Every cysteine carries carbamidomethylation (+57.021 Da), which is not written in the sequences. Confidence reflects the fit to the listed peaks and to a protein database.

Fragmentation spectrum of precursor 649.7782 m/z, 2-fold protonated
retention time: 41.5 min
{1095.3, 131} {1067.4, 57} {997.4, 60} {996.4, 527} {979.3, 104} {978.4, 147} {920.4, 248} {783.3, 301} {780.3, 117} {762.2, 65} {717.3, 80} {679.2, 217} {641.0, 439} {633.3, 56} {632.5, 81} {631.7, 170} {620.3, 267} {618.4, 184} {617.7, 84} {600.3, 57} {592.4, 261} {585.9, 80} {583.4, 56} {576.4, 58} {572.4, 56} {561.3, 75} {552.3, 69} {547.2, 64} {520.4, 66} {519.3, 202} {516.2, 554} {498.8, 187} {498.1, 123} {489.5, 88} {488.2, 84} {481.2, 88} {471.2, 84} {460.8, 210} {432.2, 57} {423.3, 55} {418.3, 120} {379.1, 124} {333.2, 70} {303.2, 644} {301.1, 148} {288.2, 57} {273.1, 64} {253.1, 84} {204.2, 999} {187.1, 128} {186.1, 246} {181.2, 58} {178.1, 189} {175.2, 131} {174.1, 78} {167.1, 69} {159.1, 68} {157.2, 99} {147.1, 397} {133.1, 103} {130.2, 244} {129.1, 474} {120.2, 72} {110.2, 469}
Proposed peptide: CW[+31.9898]HYTTDVGK
How sure: probable, 90%
Runners-up: none
PTMs: dioxidation on W2
Formula: C56H79N15O19S
Monoisotopic mass: 1297.5397 Da
Matched intensity: 70%
Explained peaks:
m/z 204.2: y2
m/z 303.2: y3
m/z 516.2: b3
m/z 996.4: b7
m/z 129.1: y1-H2O
m/z 110.2: immonium H
m/z 641.0: prec-H2O^2
m/z 147.1: y1
m/z 783.3: y7
m/z 620.3: y6
m/z 920.4: y8
m/z 186.1: y2-H2O
m/z 679.2: b4
m/z 460.8: y8^2
m/z 519.3: y5
m/z 498.8: b7^2
m/z 978.4: b7-H2O
m/z 1095.3: b8
m/z 379.1: b2
m/z 498.1: b3-H2O
m/z 418.3: y4
m/z 780.3: b5
m/z 979.3: b7-H2O 13C
m/z 133.1: a1
m/z 488.2: a3
m/z 520.4: y5 13C
m/z 762.2: b5-H2O
m/z 997.4: b7 13C
m/z 1067.4: a8

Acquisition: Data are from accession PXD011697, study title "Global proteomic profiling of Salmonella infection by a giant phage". The sample derives from Salmonella phage SPN3US. Experimental condition: material: cells; medium: M9CA medium with glucose. Digest: trypsin. Instrument = Orbitrap Fusion Lumos. Fragments were measured at unit resolution, so match them within 0.5 m/z.